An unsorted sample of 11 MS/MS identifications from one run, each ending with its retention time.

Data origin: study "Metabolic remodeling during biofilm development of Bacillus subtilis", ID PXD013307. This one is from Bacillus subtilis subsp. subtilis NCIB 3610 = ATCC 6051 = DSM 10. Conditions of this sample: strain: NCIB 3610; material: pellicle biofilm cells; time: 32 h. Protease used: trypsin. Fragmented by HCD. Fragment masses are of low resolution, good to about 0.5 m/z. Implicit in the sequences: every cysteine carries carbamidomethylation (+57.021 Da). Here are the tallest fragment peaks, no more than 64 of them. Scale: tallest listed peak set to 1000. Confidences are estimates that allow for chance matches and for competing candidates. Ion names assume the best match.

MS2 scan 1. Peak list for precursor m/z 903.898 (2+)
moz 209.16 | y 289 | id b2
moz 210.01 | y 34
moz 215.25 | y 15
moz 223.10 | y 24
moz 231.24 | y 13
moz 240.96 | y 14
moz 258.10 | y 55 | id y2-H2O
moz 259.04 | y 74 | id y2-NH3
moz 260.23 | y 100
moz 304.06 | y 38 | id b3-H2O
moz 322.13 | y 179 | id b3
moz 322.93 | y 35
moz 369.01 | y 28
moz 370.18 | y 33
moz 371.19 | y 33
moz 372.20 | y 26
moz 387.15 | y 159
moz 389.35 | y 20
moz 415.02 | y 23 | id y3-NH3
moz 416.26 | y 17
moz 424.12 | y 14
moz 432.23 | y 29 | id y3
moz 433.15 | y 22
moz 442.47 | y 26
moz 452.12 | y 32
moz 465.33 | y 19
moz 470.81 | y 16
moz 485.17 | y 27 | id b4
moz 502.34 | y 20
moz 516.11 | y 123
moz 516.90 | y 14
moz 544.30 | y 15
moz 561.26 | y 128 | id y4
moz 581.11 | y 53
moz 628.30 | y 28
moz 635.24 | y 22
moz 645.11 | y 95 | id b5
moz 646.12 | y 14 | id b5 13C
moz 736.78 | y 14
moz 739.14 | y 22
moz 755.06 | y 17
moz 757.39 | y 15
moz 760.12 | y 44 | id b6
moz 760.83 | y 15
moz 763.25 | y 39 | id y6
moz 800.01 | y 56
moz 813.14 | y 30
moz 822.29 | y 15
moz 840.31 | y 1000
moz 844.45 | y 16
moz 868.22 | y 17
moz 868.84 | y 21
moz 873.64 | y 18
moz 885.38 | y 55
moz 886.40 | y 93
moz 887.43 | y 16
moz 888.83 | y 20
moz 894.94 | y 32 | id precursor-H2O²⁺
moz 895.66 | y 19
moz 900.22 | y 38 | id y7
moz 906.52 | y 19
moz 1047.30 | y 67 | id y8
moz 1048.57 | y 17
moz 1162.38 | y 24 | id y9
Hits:
1. AHLYCDFHSDEREK (prob. 99%)
Elution time: 20.4 minutes

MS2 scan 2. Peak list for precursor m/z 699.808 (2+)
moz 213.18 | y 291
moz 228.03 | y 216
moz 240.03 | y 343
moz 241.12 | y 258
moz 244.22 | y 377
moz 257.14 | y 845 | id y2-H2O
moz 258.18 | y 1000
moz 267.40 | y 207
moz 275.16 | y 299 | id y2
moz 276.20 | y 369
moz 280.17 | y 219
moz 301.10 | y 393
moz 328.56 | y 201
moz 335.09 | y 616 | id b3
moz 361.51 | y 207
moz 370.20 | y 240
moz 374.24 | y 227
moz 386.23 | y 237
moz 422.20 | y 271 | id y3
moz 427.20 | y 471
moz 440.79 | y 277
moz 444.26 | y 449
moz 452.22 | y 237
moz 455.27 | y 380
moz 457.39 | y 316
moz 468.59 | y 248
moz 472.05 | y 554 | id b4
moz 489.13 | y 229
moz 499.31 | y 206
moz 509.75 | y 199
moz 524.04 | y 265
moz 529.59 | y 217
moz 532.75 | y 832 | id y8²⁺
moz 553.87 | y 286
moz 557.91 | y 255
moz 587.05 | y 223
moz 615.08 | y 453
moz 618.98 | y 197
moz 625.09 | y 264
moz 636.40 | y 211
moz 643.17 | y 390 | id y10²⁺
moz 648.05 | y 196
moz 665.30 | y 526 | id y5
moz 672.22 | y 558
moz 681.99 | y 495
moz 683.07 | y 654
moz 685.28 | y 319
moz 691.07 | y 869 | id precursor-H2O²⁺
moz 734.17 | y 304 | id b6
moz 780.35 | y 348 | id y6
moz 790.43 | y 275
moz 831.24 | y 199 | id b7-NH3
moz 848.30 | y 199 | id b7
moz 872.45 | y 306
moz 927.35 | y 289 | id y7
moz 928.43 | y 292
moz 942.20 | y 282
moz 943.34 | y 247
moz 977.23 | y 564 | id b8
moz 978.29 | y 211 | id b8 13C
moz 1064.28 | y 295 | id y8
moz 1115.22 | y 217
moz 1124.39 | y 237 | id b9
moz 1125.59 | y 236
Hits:
1. NGYHFDNEFQK (prob. 99%)
Elution time: 28.0 minutes

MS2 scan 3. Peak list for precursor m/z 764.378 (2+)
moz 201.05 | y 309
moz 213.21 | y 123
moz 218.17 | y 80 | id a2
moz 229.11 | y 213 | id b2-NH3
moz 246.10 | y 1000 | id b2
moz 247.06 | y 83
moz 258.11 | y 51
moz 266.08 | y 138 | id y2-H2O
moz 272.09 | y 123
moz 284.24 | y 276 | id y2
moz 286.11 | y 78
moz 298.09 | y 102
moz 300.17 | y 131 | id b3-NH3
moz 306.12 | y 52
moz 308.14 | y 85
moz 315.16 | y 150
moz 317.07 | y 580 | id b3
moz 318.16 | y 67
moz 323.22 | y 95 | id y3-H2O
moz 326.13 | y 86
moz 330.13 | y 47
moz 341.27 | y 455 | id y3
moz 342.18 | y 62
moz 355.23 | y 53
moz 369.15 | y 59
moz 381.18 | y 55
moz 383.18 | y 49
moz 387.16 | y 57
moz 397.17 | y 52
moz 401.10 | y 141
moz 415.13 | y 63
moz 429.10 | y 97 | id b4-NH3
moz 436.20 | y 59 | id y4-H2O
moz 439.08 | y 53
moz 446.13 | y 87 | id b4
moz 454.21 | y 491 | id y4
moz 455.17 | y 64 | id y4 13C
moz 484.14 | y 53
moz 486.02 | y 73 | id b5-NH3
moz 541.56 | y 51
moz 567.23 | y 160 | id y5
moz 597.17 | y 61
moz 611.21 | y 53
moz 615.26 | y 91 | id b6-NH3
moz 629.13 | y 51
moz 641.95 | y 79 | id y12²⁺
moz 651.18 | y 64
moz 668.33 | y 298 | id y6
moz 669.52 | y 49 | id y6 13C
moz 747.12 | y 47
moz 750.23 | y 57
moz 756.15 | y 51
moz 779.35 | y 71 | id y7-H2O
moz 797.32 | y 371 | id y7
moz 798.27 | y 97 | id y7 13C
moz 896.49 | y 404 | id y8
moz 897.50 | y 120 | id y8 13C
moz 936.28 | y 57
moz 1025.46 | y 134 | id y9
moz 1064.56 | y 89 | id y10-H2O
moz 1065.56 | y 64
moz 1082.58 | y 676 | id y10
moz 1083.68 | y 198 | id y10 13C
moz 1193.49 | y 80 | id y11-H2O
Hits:
1. MNAEGEVETILGHK (prob. 99%)
Elution time: 42.0 minutes

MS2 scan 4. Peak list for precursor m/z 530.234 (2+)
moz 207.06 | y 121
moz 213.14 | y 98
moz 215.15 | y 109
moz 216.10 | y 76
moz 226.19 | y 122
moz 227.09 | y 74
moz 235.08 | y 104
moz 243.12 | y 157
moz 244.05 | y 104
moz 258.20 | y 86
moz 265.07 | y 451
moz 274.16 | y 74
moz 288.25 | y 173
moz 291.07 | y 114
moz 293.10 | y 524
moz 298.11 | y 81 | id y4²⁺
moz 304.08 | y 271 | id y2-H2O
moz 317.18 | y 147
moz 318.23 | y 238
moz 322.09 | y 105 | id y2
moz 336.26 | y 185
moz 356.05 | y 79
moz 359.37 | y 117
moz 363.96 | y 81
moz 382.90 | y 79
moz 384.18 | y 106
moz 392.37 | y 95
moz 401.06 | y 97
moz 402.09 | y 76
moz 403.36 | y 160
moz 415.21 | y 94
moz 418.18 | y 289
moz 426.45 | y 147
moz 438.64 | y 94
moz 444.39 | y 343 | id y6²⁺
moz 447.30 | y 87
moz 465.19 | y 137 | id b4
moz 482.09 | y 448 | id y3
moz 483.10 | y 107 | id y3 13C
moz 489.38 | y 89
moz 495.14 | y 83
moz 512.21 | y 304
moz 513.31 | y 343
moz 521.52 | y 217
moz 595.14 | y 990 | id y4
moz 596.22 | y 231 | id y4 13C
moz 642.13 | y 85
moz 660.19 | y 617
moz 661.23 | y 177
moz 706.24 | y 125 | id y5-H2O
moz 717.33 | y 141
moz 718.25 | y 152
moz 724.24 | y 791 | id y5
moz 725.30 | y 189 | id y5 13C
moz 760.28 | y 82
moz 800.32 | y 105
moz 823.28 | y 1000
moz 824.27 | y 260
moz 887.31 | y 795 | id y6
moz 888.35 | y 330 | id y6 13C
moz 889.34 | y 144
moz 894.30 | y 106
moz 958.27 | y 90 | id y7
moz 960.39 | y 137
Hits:
1. TAYELCM[+15.9949]R (prob. 99%)
Elution time: 23.0 minutes

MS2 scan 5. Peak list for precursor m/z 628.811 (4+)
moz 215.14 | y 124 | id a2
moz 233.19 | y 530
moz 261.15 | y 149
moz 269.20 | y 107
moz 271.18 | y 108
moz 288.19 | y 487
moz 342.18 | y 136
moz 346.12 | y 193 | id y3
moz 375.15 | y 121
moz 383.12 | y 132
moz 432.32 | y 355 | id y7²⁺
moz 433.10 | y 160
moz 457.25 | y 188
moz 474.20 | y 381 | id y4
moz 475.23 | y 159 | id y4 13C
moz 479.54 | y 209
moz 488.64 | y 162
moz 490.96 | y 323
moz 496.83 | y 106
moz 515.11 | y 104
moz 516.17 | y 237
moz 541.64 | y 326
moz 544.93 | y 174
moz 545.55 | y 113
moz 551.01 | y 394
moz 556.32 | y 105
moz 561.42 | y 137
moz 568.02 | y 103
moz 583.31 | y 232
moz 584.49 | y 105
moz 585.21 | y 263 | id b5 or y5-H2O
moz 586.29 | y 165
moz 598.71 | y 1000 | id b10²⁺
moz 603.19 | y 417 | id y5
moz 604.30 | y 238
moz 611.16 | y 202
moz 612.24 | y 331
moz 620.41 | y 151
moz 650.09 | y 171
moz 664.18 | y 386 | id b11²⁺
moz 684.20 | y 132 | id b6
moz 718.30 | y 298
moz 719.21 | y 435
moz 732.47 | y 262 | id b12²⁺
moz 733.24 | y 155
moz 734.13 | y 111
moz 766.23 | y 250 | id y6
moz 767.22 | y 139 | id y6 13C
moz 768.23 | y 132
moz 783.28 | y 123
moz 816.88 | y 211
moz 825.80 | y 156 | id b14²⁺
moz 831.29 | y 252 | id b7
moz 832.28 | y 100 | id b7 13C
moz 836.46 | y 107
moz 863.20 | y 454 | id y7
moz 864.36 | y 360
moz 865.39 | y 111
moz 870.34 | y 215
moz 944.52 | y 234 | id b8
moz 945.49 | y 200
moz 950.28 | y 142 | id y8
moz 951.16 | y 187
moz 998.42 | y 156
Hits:
1. IERGEVFLHNMHVSPYEQGNR (prob. 99%)
Elution time: 33.3 minutes

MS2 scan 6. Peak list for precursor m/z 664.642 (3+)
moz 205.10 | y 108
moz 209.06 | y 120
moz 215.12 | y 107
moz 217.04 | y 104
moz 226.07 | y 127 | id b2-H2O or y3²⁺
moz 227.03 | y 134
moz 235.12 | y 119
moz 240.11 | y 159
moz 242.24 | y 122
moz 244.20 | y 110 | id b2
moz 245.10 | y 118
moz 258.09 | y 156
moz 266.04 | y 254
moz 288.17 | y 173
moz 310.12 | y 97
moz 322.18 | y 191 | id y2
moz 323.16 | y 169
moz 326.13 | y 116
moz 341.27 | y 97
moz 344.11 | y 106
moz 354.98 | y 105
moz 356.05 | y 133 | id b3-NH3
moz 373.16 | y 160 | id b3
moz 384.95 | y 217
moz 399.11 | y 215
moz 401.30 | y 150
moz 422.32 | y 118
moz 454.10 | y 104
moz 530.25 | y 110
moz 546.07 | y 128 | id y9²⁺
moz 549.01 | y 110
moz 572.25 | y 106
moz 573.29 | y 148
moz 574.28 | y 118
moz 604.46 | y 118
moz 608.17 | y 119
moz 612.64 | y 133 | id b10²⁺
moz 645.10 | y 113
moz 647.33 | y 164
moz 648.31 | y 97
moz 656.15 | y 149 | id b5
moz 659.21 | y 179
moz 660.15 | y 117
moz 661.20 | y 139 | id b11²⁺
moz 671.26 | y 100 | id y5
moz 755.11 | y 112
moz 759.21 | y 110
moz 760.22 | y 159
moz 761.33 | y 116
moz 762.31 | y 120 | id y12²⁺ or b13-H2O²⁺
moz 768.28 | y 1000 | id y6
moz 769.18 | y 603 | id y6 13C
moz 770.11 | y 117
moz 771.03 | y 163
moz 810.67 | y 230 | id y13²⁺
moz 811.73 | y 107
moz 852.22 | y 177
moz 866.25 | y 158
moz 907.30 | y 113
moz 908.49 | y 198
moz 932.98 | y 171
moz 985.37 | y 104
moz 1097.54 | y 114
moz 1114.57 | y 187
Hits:
1. KDEPWDMGHKPGYEFR (prob. 99%)
Elution time: 31.3 minutes

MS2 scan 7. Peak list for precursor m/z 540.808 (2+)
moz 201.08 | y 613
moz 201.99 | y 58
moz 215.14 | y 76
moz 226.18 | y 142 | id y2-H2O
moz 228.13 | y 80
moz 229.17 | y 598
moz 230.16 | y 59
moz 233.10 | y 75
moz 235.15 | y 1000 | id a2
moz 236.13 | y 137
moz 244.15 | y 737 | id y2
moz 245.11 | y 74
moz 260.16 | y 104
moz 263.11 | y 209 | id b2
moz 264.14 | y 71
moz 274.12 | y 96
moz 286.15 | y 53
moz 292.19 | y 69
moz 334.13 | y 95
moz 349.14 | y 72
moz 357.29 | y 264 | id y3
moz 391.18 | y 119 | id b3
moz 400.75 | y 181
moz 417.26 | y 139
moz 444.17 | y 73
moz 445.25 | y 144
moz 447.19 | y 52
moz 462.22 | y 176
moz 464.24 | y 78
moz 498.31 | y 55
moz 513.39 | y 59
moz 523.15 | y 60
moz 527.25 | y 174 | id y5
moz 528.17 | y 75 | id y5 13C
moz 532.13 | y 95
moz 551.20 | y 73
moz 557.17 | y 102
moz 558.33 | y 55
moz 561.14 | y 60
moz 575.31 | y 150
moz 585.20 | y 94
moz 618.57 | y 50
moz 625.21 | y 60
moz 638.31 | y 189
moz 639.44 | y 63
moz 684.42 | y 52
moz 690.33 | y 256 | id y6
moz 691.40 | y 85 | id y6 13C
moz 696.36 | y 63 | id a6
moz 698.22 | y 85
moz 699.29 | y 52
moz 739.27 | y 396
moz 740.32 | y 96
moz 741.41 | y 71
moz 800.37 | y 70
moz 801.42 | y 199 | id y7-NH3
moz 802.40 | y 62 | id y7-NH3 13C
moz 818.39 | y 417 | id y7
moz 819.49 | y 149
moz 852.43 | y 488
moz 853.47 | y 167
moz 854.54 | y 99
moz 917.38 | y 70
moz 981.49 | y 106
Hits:
1. YVQYGILPK (prob. 99%)
Elution time: 37.1 minutes

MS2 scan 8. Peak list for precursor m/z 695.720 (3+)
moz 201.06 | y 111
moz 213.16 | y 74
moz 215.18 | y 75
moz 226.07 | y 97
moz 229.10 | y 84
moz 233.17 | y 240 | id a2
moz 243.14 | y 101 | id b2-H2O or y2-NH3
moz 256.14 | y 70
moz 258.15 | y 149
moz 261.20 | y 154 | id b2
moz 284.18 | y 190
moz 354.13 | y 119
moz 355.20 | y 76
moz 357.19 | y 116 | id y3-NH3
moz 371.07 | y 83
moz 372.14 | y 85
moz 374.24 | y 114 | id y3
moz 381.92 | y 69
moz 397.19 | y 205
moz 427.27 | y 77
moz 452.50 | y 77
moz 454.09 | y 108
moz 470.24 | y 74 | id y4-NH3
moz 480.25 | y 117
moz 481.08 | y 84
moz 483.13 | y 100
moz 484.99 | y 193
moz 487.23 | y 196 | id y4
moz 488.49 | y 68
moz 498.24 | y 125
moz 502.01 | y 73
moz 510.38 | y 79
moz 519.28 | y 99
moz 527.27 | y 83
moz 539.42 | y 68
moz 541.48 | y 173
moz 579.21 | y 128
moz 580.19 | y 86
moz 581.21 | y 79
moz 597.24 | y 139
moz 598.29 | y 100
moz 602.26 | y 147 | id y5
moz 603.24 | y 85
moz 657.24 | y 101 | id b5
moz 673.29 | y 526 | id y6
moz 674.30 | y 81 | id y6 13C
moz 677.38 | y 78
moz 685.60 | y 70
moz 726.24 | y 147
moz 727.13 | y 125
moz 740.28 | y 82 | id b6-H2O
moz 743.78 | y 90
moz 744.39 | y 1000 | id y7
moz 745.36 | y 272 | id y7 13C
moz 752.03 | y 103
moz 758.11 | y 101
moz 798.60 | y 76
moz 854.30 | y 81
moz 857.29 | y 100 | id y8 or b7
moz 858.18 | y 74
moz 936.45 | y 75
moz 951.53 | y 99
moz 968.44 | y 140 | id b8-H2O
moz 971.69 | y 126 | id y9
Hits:
1. LFPWLTVEQNIAADLNLK (prob. 99%)
Elution time: 73.4 minutes

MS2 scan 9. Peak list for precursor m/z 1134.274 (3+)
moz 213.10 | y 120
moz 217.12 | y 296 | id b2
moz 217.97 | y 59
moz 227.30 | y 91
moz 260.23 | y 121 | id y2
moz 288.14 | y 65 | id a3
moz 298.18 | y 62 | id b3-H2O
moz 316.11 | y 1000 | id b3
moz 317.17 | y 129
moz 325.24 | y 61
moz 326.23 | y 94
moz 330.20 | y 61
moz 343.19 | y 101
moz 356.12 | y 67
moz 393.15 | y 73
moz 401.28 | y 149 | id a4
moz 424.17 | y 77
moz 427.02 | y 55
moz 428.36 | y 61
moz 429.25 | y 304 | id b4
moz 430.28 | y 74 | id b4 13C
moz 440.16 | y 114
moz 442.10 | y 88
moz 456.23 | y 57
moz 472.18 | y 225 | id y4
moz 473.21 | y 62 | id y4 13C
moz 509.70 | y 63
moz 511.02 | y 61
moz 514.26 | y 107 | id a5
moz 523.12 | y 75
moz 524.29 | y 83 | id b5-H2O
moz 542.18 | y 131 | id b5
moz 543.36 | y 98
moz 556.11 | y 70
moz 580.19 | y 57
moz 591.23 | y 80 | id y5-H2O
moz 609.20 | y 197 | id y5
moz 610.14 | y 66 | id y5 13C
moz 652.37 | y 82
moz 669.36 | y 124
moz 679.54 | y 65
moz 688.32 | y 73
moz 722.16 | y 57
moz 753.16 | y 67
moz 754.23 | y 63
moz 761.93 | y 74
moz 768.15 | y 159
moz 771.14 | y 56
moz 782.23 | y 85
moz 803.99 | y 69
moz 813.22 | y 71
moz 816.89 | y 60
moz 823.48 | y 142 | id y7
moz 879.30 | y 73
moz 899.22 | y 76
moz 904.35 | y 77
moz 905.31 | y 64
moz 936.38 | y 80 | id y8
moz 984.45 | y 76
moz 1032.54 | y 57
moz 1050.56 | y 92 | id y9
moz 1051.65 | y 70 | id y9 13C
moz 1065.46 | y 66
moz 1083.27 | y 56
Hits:
1. TDVILNDYYLQTLALAAFPDLNITIHPDIK (prob. 99%)
Elution time: 73.9 minutes

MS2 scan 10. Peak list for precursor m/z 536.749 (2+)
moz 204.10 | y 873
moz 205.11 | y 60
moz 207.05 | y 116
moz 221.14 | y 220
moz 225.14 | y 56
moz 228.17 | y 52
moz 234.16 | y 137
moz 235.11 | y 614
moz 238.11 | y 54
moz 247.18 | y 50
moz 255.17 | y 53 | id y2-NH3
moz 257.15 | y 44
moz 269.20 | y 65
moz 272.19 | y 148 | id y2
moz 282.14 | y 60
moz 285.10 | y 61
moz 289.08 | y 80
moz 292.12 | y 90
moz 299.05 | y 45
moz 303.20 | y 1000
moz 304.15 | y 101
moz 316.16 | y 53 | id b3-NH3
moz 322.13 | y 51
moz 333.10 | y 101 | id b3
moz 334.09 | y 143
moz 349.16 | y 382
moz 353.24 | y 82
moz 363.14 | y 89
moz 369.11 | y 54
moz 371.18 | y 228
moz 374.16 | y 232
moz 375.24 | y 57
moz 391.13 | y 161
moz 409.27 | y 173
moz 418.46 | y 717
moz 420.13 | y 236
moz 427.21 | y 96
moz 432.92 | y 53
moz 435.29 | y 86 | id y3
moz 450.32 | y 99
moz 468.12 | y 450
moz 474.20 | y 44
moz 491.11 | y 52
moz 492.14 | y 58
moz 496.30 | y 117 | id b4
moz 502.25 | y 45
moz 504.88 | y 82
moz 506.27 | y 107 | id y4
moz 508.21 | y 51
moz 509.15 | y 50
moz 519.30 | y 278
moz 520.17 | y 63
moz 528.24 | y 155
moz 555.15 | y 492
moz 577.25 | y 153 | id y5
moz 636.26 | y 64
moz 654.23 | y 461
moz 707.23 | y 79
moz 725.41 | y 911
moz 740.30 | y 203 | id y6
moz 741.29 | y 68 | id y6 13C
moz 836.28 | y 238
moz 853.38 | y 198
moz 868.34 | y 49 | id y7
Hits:
1. M[+15.9949]GQYAAYPR (prob. 99%)
Elution time: 21.3 minutes

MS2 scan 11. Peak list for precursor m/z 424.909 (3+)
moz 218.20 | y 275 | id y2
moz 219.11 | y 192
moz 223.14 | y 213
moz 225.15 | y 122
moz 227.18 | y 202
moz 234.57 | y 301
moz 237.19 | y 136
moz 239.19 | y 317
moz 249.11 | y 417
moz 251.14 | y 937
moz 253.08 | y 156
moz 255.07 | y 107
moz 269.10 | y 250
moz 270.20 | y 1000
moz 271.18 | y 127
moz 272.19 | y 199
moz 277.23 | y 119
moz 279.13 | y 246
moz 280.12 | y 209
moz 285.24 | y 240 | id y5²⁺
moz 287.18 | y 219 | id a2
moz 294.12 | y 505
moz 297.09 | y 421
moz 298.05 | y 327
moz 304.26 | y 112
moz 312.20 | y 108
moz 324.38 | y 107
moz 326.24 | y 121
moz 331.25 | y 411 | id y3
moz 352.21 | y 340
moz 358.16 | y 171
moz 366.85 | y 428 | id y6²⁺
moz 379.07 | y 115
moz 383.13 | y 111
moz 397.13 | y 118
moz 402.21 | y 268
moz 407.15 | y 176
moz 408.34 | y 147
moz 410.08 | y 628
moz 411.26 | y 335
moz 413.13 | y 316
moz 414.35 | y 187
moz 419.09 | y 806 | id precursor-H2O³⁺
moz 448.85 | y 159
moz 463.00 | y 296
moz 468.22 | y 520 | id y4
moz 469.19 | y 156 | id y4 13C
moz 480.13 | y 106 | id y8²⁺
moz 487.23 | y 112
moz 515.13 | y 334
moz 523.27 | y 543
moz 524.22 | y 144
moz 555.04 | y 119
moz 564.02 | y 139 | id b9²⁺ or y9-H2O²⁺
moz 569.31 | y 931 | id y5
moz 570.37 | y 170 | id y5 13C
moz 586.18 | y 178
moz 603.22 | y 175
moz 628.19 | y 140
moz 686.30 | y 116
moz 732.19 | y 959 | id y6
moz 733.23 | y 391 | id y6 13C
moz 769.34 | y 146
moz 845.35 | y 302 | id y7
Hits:
1. QWILYTHIAK (prob. 99%)
Elution time: 39.7 minutes